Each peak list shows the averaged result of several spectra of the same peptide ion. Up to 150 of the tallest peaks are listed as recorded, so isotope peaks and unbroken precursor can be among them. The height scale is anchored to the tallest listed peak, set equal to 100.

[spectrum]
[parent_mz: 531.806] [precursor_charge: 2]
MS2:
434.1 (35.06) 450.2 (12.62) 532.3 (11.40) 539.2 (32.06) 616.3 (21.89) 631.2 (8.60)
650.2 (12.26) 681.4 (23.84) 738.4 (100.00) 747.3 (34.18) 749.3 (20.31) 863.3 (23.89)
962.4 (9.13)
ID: DIPGAAHLLR
Estimated confidence: 60%
Assigned peaks: nothing assigned

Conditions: Sample source (organism): Zea mays. The method of fragmentation was HCD. Fragment masses are of low resolution, good to about 0.5 m/z.